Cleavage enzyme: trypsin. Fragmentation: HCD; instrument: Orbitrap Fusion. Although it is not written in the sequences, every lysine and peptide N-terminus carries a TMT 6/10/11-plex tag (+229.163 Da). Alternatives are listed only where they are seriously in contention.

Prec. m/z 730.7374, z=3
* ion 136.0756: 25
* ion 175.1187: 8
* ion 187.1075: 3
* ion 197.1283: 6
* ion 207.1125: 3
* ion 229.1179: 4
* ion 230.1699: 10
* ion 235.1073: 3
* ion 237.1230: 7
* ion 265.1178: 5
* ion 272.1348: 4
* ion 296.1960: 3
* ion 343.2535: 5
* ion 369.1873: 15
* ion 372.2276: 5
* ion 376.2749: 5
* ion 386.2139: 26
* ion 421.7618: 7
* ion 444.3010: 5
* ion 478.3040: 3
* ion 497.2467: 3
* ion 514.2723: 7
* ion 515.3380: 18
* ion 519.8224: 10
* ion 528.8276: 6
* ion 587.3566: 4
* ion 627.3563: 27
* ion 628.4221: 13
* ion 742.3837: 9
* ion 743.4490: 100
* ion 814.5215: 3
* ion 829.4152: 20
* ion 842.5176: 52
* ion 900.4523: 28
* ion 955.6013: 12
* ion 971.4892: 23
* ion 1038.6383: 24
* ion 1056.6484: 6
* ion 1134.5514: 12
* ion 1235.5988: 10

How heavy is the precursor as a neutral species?
2189.190 Da, where the mass equals 3 times (m/z − 1.00728).

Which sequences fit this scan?
LTAIDVLTYAASDLQPNR
Match probability: 0.99
Other possibilities: none close

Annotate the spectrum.
136.0756 = Y immonium; 175.1187 = y1; 207.1125 = int YA-CO; 229.1179 = int ID; 230.1699 = cleaved tag; 235.1073 = int YA; 237.1230 = int TY-CO; 265.1178 = int TY; 272.1348 = y2-NH3; 343.2535 = b1; 369.1873 = y3-NH3; 386.2139 = y3; 444.3010 = b2; 497.2467 = y4-NH3; 514.2723 = y4; 515.3380 = b3; 627.3563 = y5; 628.4221 = b4; 742.3837 = y6; 743.4490 = b5; 814.5215 = a6; 829.4152 = y7; 842.5176 = b6; 900.4523 = y8; 955.6013 = b7; 971.4892 = y9; 1038.6383 = b8-H2O; 1056.6484 = b8; 1134.5514 = y10; 1235.5988 = y11

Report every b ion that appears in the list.
b1, b2, b3, b4, b5, b6, b7 and b8.

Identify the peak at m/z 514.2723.
The identity of the m/z 514.2723 peak is y4: the last 4 residues (QPNR), charge 1+.

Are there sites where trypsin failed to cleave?
The peptide contains none.

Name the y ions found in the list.
y1, y3, y4, y5, y6, y7, y8, y9, y10 and y11.